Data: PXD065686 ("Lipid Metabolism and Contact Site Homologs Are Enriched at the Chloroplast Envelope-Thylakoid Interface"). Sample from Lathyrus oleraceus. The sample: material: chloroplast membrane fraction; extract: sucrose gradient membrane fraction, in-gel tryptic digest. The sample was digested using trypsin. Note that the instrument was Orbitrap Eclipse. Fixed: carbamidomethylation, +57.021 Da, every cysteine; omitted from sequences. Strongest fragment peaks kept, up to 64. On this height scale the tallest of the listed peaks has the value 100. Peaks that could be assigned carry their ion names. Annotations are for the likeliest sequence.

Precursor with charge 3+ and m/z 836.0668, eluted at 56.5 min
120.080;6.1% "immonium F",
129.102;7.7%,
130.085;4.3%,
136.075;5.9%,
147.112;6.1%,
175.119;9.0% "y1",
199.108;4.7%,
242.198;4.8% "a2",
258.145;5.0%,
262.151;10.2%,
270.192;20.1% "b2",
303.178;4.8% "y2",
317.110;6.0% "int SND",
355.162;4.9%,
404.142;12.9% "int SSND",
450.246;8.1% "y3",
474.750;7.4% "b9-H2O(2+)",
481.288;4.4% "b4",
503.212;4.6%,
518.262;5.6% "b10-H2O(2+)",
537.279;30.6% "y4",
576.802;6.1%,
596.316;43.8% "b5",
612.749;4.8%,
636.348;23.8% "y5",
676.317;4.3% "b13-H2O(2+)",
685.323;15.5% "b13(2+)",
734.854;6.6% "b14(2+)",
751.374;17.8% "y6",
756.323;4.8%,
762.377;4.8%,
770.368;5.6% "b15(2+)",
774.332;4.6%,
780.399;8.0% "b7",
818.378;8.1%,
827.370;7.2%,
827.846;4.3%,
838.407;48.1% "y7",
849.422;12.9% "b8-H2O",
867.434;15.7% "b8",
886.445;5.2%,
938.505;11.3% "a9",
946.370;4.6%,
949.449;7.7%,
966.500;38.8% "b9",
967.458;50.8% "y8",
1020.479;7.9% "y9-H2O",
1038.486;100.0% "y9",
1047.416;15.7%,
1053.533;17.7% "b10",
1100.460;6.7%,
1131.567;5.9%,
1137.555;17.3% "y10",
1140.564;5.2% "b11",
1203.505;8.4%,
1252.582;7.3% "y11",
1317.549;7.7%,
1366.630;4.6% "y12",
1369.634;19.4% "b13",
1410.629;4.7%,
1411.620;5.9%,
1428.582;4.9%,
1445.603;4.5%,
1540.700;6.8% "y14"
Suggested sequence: RIPNDPSSVSSNDVAESDVSFQR
Posterior probability: 99%
Mods: none | Elemental formula: C103H164N32O41 | Monoisotopic mass: 2505.1732 Da | Mass error: +2.2 ppm | Explained intensity: 77% | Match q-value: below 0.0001 | From protein: Embryo defective 1703 (KIW84_045466, A0A9D4XNW4) | Protein positions: 84-106 | Measured neutral mass: 2505.179 Da | Order taken from the database: R1-I2, P3-N4, P6-S7